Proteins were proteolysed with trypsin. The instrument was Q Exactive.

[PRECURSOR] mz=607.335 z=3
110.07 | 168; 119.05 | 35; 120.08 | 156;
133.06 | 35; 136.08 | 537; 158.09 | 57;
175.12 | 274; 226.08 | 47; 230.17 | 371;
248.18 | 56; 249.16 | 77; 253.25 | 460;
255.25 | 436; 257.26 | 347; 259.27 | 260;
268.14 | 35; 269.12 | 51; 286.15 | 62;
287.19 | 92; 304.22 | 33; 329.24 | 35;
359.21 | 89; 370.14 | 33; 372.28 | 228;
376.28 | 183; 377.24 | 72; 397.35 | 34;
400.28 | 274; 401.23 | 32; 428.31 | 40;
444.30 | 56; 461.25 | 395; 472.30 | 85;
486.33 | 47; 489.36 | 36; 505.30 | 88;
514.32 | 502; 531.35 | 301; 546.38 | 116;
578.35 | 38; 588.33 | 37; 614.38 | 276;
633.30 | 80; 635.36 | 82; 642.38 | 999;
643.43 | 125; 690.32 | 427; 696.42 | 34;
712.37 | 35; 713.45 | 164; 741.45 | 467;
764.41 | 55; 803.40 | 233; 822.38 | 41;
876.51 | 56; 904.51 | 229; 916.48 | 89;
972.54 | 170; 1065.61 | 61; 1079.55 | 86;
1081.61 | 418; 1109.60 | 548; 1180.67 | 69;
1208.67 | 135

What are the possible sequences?
[TMT6plex]-GINQVYIIGGDGTQR (0.99)

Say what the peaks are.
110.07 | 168 [none]; 119.05 | 35 [none]; 120.08 | 156 [none];
133.06 | 35 [none]; 136.08 | 537 [imm. Y]; 158.09 | 57 [y1-17];
175.12 | 274 [y1]; 226.08 | 47 [none]; 230.17 | 371 [intact tag];
248.18 | 56 [none]; 249.16 | 77 [none]; 253.25 | 460 [none];
255.25 | 436 [none]; 257.26 | 347 [none]; 259.27 | 260 [none];
268.14 | 35 [none]; 269.12 | 51 [none]; 286.15 | 62 [y2-17];
287.19 | 92 [b1]; 304.22 | 33 [none]; 329.24 | 35 [none];
359.21 | 89 [none]; 370.14 | 33 [none]; 372.28 | 228 [a2];
376.28 | 183 [none]; 377.24 | 72 [none]; 397.35 | 34 [none];
400.28 | 274 [b2]; 401.23 | 32 [none]; 428.31 | 40 [none];
444.30 | 56 [none]; 461.25 | 395 [y4]; 472.30 | 85 [none];
486.33 | 47 [a3]; 489.36 | 36 [none]; 505.30 | 88 [none];
514.32 | 502 [b3]; 531.35 | 301 [none]; 546.38 | 116 [none];
578.35 | 38 [none]; 588.33 | 37 [none]; 614.38 | 276 [a4];
633.30 | 80 [y6]; 635.36 | 82 [none]; 642.38 | 999 [b4];
643.43 | 125 [none]; 690.32 | 427 [y7]; 696.42 | 34 [none];
712.37 | 35 [none]; 713.45 | 164 [a5]; 741.45 | 467 [b5];
764.41 | 55 [none]; 803.40 | 233 [y8]; 822.38 | 41 [none];
876.51 | 56 [a6]; 904.51 | 229 [b6]; 916.48 | 89 [y9];
972.54 | 170 [none]; 1065.61 | 61 [none]; 1079.55 | 86 [y10];
1081.61 | 418 [none]; 1109.60 | 548 [none]; 1180.67 | 69 [none];
1208.67 | 135 [none]

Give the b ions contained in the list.
b1, b2, b3, b4, b5 and b6.